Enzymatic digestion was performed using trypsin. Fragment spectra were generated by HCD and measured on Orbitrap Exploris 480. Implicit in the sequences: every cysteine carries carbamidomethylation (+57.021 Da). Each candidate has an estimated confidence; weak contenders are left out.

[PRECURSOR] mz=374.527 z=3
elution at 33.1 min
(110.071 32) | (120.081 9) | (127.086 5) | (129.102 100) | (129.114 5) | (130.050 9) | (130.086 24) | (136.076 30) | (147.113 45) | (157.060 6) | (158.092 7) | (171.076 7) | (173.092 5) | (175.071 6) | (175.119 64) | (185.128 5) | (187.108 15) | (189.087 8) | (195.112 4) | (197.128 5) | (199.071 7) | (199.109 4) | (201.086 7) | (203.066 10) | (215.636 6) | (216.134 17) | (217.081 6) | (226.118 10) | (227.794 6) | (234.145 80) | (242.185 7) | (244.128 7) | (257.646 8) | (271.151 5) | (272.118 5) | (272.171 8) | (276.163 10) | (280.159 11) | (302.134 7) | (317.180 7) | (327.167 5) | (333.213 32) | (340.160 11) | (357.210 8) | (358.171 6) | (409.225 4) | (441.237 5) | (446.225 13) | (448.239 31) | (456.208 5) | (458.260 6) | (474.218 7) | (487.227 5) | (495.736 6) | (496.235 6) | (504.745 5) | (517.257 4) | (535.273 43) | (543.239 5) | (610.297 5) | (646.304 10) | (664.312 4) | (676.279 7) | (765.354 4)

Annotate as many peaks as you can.
- y1 +K, 147.113
- y2 +S, 234.145
- y3 +V, 333.213
- y4 +D, 448.239
- y5 +S, 535.273
- y6 +E, 664.312
- y7 +T, 765.354
- y9(2+) +KD, 504.745
- b2 +LK, 242.185
- b3 +D, 357.210
- b4 +T, 458.260
- y1-H2O, 129.102
- y1-NH3, 130.086
- y2-H2O, 216.134
- y5-H2O, 517.257
- y6-H2O, 646.304
- y9-H2O(2+), 495.736
- y9-NH3(2+), 496.235
- b4-NH3, 441.237
- internal SDV, 302.134
- internal KDTE, 474.218

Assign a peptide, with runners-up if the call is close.
LKDTESDVSK (0.99)

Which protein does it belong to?
Kinectin (Ktn1, Q61595), residues 929 to 938 (not unique: other genes encoding it, 1).

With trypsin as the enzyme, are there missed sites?
Uncut after K2; total 1.

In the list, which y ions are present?
y1, y2, y3, y4, y5, y6, y7 and y9.

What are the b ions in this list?
b2, b3 and b4.